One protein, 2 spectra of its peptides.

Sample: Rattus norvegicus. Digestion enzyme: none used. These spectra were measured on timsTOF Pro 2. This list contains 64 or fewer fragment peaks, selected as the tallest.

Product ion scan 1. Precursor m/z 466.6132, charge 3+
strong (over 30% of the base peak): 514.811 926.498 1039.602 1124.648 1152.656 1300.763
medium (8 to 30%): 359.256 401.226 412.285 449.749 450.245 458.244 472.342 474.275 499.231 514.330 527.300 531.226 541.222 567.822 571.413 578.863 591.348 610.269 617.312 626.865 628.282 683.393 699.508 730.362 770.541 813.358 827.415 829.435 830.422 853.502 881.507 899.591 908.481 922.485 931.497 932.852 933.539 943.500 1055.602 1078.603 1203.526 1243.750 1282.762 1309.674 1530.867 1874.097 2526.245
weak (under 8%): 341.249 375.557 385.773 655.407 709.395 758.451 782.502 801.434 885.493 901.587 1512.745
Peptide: PGSEKEAKVILVK, probability 99%
Peak identities: 1300.76 y12; 1152.66 b11; 926.50 b9; 1124.65 a11; 908.48 b9-H2O; 1282.76 y12-H2O; 571.41 y5; 1243.75 y11; 472.34 y4; 628.28 b6; 699.51 y6; 610.27 b6-H2O; 514.33 y9(2+); 412.29 internal AKVI; 578.86 y10(2+); 499.23 b5; 359.26 y3; 827.42 b8; 770.54 y7; 567.82 b11-H2O(2+); 899.59 y8; 341.25 y3-H2O; 385.77 y7(2+)

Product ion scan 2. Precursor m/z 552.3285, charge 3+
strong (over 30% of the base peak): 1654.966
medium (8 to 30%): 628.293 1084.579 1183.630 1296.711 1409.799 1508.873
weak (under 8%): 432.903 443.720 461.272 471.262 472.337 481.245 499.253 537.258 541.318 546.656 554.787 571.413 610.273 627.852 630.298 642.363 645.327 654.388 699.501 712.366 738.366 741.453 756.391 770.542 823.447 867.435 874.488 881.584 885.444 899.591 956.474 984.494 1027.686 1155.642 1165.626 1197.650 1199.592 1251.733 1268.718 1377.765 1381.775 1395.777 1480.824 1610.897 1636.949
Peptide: RTPGSEKEAKVILVK, probability 99%
Peak identities: 1654.97 parent; 1409.80 b13; 1183.63 b11; 1296.71 b12; 1508.87 b14; 628.29 b6; 1084.58 b10; 899.59 y8; 956.47 b9; 770.54 y7; 885.44 b8; 1165.63 b11-H2O; 1268.72 a12; 699.50 y6; 756.39 b7; 571.41 y5; 867.44 b8-H2O; 1027.69 y9; 1480.82 y14-H2O; 472.34 y4; 1155.64 a11; 499.25 b5; 738.37 b7-H2O; 881.58 y8-H2O; 642.36 y12-NH3(2+); 546.66 parent-NH3(3+); 610.27 b6-H2O; 471.26 a5; 741.45 y14-NH3(2+); 481.25 b5-H2O

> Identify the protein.
A-kinase anchor protein 5 (Akap5, P24587).

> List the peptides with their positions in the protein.
RTPGSEKEAKVILVK (219-233), PGSEKEAKVILVK (221-233).

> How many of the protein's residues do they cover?
Sequence coverage: 15/714 residues, 2%.